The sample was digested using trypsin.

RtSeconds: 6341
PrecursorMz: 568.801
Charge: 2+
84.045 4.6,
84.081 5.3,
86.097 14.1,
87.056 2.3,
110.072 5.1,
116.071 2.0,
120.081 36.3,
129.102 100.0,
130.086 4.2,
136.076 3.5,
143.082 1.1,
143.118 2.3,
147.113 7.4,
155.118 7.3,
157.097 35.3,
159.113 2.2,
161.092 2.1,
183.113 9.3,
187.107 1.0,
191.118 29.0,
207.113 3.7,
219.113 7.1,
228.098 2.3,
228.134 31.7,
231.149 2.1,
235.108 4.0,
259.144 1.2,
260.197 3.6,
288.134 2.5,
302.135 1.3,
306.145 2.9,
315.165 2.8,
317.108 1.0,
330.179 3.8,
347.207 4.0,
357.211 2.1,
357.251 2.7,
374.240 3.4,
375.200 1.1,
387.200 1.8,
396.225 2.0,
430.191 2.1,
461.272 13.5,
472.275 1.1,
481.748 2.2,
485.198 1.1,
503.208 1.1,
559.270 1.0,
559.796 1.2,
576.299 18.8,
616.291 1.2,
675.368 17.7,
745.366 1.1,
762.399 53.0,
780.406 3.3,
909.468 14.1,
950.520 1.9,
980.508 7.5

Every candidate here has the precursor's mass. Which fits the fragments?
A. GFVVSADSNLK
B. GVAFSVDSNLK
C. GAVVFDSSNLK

(B)
Series b and y, matched ions: 5 for A, 12 for B and 6 for C.

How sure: confident
Peak labels: 84.081 (imm K-NH3); 86.097 (imm L/I); 87.056 (imm N); 120.081 (imm F); 129.102 (a2); 130.086 (y1-NH3); 147.113 (y1); 157.097 (b2); 159.113 (SV-CO internal); 187.107 (SV internal); 191.118 (AF-CO internal); 207.113 (FS-CO internal); 219.113 (AF internal); 228.134 (b3); 235.108 (FS internal); 260.197 (y2); 288.134 (AFS-H2O internal); 302.135 (SVD internal); 306.145 (AFS internal); 315.165 (SNL internal); 317.108 (DSN internal); 347.207 (a4); 357.211 (y3-NH3); 374.240 (y3); 375.200 (b4); 430.191 (DSNL internal); 461.272 (y4); 481.748 (y9-H2O++); 559.270 (y5-NH3); 559.796 (prec-H2O++); 576.299 (y5); 675.368 (y6); 745.366 (y7-NH3); 762.399 (y7); 909.468 (y8); 980.508 (y9)